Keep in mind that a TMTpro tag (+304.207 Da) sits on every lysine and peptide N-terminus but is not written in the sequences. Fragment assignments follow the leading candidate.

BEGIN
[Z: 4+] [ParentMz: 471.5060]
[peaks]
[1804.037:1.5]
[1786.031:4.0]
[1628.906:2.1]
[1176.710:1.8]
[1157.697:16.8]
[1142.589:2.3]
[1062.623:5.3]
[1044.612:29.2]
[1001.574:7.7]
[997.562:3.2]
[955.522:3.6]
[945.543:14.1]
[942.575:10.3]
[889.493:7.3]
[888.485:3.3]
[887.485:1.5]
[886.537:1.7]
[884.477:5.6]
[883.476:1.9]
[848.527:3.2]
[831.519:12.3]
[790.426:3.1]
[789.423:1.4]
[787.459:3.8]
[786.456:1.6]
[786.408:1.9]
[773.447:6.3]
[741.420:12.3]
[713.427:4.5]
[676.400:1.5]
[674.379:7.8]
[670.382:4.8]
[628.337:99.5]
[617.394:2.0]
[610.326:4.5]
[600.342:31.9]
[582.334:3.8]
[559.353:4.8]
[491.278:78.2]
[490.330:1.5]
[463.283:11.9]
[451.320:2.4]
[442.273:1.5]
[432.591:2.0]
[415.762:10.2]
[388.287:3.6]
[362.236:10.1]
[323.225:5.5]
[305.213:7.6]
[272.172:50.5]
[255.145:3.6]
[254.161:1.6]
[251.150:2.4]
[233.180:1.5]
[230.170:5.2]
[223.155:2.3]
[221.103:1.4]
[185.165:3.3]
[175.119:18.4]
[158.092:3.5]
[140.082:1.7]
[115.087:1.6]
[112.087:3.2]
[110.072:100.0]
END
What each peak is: 110.072 Imm-H | 628.337 b3 | 491.278 b2 | 272.172 y2 | 600.342 a3 | 1044.612 y7-H3PO4 | 175.119 y1 | 1157.697 y8-H3PO4 | 945.543 y6-H3PO4 | 741.420 b4 | 463.283 a2 | 415.762 y5-H3PO4^2+ | 362.236 b1 | 305.213 cleaved tag | 713.427 a4 | 610.326 b3-H2O | 955.522 b6 | 255.145 y2-NH3 | 158.092 y1-NH3 | 112.087 Imm-R-NH3 | 251.150 internal HL | 223.155 internal HL-CO | 1142.589 y7 | 254.161 y2-H2O | 490.330 internal GK
Putative IDs:
1) GEHLVDGKS(ph)PR (99%)
Chemical formula: C66[13C]14H134N19[15N]4O26P
Calculated mass: 1881.9959 Da
Mass error: -0.5 ppm
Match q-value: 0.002
Source protein: Ras-specific guanine nucleotide-releasing factor 2 (RASGRF2, O14827)
Observed mass: 1881.995 Da
Order taken from the database: V5-D6, G7-S9

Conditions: Material from Homo sapiens was analysed. Recorded for this sample: material: left ventricular myocardium. Protein digestion was performed with trypsin. The data come from Q Exactive HF-X. Where isotope peaks gave a fragment's charge, it was converted to its singly charged m/z.